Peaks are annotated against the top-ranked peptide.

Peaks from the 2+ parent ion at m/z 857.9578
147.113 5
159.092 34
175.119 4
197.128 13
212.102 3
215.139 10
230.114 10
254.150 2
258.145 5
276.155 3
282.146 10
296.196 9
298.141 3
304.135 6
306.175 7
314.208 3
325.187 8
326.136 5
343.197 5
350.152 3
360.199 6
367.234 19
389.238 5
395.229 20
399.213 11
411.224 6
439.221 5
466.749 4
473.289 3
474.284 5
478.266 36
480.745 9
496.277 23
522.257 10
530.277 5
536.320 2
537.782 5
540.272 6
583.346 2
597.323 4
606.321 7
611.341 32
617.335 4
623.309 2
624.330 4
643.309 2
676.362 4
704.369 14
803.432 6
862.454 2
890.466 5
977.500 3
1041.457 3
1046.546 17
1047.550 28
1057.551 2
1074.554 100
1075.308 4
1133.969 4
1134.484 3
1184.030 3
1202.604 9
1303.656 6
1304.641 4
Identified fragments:
y1 +R: 175.12
y3 +GQ: 360.20
y4 +L: 473.29
y6 +GS: 617.34
y7 +S: 704.37
y8 +V: 803.43
y9 +S: 890.47
y10 +S: 977.50
y11 +P: 1074.55
y11^2: 537.78
y12 +Q: 1202.60
y13 +T: 1303.66
y10-NH3^2: 480.75
b3-NH3: 282.15
b4-NH3: 395.23
b5-NH3: 496.28
b6-NH3: 624.33
internal GSL: 258.15
internal VLT-H2O: 296.20
internal VLT: 314.21
internal LTQ-H2O: 325.19
internal LTQ: 343.20
Ranking:
1. QAVLTQPSSVSGSLGQR: 99%
Chemical formula: C71H123N23O26 | Monoisotopic mass: 1713.9010 Da | Error: +0.1 ppm | Bonds covered: 11 of 16 | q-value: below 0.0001 | Neutral mass: 1713.901 Da

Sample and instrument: The sample derives from Bos taurus. Recorded for this sample: material: anterior pituitary; time: 21 weeks of age. Digestion enzyme: trypsin. Fragment spectra were generated by HCD and measured on Q Exactive HF.